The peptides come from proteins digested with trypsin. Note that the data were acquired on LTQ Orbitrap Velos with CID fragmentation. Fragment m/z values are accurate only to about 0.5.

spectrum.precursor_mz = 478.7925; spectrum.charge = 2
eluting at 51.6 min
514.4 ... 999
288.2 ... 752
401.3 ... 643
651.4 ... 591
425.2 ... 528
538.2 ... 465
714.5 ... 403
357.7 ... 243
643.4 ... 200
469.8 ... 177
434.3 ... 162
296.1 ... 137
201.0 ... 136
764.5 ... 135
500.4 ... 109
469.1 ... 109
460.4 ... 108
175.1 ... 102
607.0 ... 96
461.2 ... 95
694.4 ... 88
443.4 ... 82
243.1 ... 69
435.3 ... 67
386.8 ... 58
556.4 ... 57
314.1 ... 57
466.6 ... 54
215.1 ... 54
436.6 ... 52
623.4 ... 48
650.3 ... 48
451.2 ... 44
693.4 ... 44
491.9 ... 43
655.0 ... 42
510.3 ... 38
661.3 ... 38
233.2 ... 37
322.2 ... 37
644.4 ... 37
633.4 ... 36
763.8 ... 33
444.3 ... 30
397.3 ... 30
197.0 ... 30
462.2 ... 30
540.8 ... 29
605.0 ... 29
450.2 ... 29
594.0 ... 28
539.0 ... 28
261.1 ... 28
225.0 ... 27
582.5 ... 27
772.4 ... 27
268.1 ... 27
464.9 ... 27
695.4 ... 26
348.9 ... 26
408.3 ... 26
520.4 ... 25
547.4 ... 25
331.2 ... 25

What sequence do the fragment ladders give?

The precursor appears at m/z 478.7925 with charge 2+; its neutral mass is 955.570 Da.

y ladder, read from the C-terminal end, beginning with water plus a proton (19.018):
y1 175.1: +156.1 = R
y2 288.2: +113.1 = L/I
y3 401.3: +113.1 = L/I
y4 514.4: +113.1 = L/I
y5 643.4: +129.0 = E
y6 714.5: +71.1 = A
MH+ minus the last y ion: 242.1 = possibly E + L/I, or K/Q + N (order not shown)

b series, read from the N-terminus, starting from a proton (1.007):
b2 243.1: +242.1 = possibly E + L/I, or K/Q + N (order not shown)
b3 314.1: +71.0 = A
b5 556.4: +242.3 = possibly E + L/I, or K/Q + N (order not shown)
The last b ion falls 382.2 short of MH+ minus water, which corresponds to an unassigned stretch

What the steps support is <242.1>AELLLR; they leave the rest open. L is written for L/I.

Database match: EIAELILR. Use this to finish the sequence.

242.1 Da is EI, whose residues add up to 242.127.
Peptide mass: 955.570 Da (calculated).

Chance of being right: 99%
Matched peaks: 175.1 (y1), 215.1 (a2), 225.0 (b2-H2O), 243.1 (b2), 288.2 (y2), 296.1 (b3-H2O), 314.1 (b3), 357.7 (y6 2+), 401.3 (y3), 425.2 (b4-H2O), 469.8 (precursor-H2O 2+), 514.4 (y4), 538.2 (b5-H2O), 539.0 (b5-H2O 13C), 556.4 (b5), 643.4 (y5), 644.4 (y5 13C), 651.4 (b6-H2O), 714.5 (y6), 764.5 (b7-H2O)